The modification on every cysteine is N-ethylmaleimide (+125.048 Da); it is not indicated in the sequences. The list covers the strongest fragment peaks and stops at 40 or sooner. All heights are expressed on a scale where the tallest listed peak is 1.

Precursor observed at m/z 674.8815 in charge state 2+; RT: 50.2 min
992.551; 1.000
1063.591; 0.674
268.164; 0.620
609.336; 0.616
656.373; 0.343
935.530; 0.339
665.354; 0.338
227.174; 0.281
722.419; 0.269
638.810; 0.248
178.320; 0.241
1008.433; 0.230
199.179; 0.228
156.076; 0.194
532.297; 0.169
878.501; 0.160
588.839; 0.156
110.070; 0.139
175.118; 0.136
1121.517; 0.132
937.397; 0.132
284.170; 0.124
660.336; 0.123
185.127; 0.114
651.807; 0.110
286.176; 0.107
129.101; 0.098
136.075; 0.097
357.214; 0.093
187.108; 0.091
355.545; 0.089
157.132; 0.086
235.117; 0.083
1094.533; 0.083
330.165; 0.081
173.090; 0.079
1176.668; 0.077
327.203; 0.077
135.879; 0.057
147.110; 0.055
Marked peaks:
| m/z | ion |
|---|---|
| 992.551 | y9 |
| 1063.591 | y10 |
| 268.164 | b3-18 |
| 532.297 | y10^2+ |
| 588.839 | y11^2+ |
| 175.118 | y1 |
| 185.127 | int. AL |
| 286.176 | b3 |
| 357.214 | b4 |
| 157.132 | int. AL-28 |
| 173.090 | b2 |
| 1176.668 | y11 |
Proposed peptide: TALALDAPNPLPR
Conf.: 70%
Precursor neutral mass: 1347.748 Da

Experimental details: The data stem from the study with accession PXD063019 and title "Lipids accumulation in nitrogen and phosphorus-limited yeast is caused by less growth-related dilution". Organisms in this study: Yarrowia lipolytica and Rhodotorula toruloides. The sample: strain: IFO0880; material: cells; method: label-free data-dependent acquisition, Orbitrap Fusion Lumos. Proteins were subjected to digestion with trypsin. Ion dissociation was performed by HCD.